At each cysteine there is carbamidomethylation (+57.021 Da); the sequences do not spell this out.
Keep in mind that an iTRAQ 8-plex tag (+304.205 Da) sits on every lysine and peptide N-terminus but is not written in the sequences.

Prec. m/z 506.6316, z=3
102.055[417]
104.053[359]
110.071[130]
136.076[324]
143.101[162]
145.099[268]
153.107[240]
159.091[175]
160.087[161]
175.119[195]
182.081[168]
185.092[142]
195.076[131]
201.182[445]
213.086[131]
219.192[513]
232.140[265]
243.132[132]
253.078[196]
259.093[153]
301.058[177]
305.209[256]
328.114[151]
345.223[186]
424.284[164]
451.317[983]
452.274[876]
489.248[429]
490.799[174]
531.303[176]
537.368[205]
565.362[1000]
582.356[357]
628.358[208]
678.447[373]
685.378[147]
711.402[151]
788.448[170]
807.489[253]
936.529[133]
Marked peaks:
451.317  y1 +K
582.356  y2 +M
711.402  y3 +E
565.362  b2 +FL
678.447  b3 +L
807.489  b4 +E
936.529  b5 +E
424.284  a1
537.368  a2
243.132  LE internal
259.093  EE internal
102.055  imm. E
104.053  imm. M
305.209  tag ion
Likeliest peptide: FLLEEMK
Match confidence: 0.99
Modified residues: only the fixed ones | Calculated mass: 1516.8785 Da | Precursor mass error: -3.6 ppm | Intensity explained: 44% | Bond coverage: 5 of 6 | Measured neutral mass: 1516.873 Da | Residues whose order the peaks leave open: F1-L2

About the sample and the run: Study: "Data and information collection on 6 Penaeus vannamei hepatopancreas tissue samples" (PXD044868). This one is from Penaeus vannamei. Sample conditions: material: hepatopancreas; treatment: white spot syndrome virus infection; time: 12 h post infection. Proteins were subjected to digestion with trypsin. Data were collected on Q Exactive HF.